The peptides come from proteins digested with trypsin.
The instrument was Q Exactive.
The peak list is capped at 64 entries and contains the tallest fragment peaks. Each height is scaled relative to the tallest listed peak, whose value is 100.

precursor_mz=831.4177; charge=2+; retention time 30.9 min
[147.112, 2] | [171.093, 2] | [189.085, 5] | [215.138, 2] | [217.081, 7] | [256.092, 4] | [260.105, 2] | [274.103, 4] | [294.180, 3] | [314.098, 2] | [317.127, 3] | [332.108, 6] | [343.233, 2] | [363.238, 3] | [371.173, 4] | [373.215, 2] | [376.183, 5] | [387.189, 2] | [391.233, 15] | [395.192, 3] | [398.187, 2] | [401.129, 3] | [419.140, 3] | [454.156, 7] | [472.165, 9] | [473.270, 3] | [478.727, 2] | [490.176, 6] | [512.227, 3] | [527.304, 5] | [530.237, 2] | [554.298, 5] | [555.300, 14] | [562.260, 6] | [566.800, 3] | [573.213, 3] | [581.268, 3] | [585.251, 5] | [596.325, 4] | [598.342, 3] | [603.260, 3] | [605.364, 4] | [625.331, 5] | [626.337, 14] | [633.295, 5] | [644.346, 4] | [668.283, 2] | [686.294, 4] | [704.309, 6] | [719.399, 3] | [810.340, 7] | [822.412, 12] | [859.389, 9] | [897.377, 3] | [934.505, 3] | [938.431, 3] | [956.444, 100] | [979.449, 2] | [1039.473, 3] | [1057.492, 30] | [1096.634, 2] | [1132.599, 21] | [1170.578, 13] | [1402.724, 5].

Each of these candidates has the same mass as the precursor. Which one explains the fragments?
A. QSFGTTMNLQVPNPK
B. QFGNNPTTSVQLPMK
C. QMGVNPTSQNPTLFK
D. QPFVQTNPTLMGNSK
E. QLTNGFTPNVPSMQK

Best fit: C

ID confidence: very strong
Assignments: {"y1": 147.112, "b2": 260.105, "y2": 294.180, "b3": 317.127, "b4-H2O": 398.187, "b5-H2O": 512.227, "b5": 530.237, "y10^2": 566.800, "y5": 605.364, "y6": 719.399, "precursor-H2O^2": 822.412, "y8": 934.505, "b10-H2O": 1039.473, "y10": 1132.599, "y13": 1402.724}
Likely interfering peptide: SEDSALTPPEAWGGDK/2 at m/z 830.38, with b2 217.081, b3 332.108, y4 376.183, b4 419.140, b5 490.176, y5 562.260, b6 603.260, y6 633.295, b7 704.309, y8 859.389, y9 956.444, y10 1057.492, y11 1170.578